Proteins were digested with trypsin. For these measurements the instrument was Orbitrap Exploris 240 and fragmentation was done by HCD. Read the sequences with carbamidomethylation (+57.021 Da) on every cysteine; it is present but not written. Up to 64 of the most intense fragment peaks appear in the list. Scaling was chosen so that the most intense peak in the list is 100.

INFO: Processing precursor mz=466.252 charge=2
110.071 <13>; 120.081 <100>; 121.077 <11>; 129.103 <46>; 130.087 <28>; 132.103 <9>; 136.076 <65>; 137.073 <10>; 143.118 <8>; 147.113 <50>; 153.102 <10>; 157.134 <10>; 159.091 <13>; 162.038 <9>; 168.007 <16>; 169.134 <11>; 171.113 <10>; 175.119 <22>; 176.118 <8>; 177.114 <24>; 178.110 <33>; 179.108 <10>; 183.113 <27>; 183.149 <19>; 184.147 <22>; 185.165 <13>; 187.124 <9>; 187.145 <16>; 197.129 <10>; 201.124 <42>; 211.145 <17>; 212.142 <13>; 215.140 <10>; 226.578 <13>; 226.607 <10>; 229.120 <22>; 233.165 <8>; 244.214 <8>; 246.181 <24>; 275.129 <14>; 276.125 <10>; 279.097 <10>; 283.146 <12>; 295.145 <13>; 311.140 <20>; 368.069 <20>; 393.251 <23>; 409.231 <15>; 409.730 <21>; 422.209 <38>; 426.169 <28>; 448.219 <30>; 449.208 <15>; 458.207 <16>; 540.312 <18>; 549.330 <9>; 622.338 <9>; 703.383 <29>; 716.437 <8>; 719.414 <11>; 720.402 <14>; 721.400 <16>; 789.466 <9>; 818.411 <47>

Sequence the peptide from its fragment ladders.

Since the precursor at m/z 466.252 has charge 2+, its neutral mass is 930.489 Da.

y ladder (C-terminus first), start = water + proton (19.018):
y1 147.113: +128.095 = K
y2 246.181: +99.068 = V
y3 393.251: +147.070 = F
y5 703.383: +310.132 = tentatively F + Y, order unknown
y6 818.411: +115.028 = D
The whole peptide (MH+) lies 113.09 above the last y ion, matching L/I

Putting the steps together: LD(310.132 Da)FVK. This is not a full sequence. L is written for L/I.

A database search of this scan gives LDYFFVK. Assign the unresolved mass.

310.132: YF, 310.132 by calculation
Its calculated mass is 930.485 Da, and the precursor gives 930.489.

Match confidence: confident, 99%
Ions assigned:
y1: 147.113
y2: 246.181
y3: 393.251
y5: 703.383
y6: 818.411
b2: 229.120
y1-H2O: 129.103
y1-NH3: 130.087
a2: 201.124
internal-DYF: 426.169
internal-YFF: 458.207
imm F: 120.081
imm Y: 136.076